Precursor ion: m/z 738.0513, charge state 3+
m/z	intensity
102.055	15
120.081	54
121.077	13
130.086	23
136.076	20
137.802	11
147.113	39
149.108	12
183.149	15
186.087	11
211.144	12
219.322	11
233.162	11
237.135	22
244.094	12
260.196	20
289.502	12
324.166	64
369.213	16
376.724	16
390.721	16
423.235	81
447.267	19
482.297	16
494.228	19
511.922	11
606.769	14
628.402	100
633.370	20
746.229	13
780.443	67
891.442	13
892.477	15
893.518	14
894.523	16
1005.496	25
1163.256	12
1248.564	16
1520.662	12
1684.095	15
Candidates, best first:
#1 SVHVPLFIANEDM[Oxidation]DPGTLIK | 99%
PTMs: oxidation on M13
Intensity explained: 75%
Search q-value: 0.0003
Organism: Physcomitrium patens
Order taken from the database: S1-H3, P5-L6, N10-E11, D12-D14, P15-L18
Peak annotations: 628.402 y6+; 423.235 b4+; 780.443 b7+; 324.166 b3+; 120.081 immonium F; 147.113 y1+; 1005.496 y9+; 130.086 y1-NH3+; 237.135 int VH; 633.370 b6+; 260.196 y2+; 447.267 b8++; 1248.564 y11+; 894.523 b8+ isotope; 482.297 int PGTLI; 369.213 int PGTL; 390.721 b7++; 183.149 int PL-CO; 102.055 immonium E; 893.518 b8+; 211.144 int PL; 244.094 int NE; 186.087 int AN

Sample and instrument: Derived from Physcomitrium patens. The study asks how loss of the plastid/mitochondrial glutathione reductase GR1 affects the moss proteome and redox balance. Wild-type background (redox sensor line) and gr1 knockout protonema were metabolically labelled with 15N and mixed, under low light or after 1 h of high light, with one label swap per light condition. The protein sample was treated with trypsin for digestion. How were the spectra acquired? On Q Exactive, using HCD.